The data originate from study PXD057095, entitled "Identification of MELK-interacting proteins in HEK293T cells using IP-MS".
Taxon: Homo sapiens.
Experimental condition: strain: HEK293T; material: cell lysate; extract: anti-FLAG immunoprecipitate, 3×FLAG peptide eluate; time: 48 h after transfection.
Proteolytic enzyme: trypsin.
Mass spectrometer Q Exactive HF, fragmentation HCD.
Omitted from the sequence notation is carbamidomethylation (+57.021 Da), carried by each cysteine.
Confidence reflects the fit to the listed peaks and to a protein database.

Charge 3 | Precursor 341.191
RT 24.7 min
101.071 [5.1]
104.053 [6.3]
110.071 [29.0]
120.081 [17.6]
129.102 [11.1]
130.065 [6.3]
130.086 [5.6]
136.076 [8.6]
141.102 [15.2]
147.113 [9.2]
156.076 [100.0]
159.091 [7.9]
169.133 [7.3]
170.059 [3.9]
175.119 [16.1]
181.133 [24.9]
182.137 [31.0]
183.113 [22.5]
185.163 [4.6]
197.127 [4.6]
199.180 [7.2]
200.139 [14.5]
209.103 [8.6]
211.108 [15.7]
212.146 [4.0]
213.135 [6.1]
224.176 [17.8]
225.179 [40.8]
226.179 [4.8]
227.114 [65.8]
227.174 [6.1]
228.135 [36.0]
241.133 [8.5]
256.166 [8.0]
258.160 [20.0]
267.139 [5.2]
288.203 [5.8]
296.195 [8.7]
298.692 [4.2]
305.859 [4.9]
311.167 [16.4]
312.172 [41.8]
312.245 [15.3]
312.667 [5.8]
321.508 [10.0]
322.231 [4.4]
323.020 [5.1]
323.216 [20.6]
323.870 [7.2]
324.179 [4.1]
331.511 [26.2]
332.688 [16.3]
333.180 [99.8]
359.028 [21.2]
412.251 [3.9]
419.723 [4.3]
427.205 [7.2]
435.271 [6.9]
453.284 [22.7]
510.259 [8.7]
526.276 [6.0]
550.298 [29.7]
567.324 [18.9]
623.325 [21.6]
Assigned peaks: 110.071: immonium H, 159.091: immonium W, 175.119: y1, 312.172: y2, 427.205: y3, 526.276: y4, 623.325: y5
Proposed sequence: IWVPVDHR (likely, 80%)
Measured neutral mass: 1020.551 Da